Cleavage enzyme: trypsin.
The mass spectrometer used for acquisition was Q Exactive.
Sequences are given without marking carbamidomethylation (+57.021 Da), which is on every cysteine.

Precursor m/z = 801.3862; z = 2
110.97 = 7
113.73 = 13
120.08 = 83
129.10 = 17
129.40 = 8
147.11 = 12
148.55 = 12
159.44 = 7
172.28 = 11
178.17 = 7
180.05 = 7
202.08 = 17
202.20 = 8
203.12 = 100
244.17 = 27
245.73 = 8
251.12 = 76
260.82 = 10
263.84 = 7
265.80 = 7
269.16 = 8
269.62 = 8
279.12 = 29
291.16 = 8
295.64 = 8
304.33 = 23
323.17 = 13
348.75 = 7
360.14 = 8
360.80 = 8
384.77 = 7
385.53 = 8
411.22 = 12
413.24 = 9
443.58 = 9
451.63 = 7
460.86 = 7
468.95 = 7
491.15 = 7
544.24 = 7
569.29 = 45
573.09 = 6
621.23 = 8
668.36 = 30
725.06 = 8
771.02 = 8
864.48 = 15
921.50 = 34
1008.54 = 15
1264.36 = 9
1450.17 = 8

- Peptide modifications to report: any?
  No modifications to list.

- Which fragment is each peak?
  147.11 [y1] | 411.22 [y3] | 569.29 [y5] | 668.36 [y6] | 864.48 [y8] | 921.50 [y9] | 1008.54 [y10] | 279.12 [b2] | 129.10 [y1-H2O] | 251.12 [a2] | 202.08 [internal NS] | 120.08 [F immonium]

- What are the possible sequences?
  FMNSNSGPVVGTTYK
Confidence: very strong
Alternative assignments: none found

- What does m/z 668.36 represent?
  The ion y6 accounts for m/z 668.36: the last 6 residues (VGTTYK), charge 1+.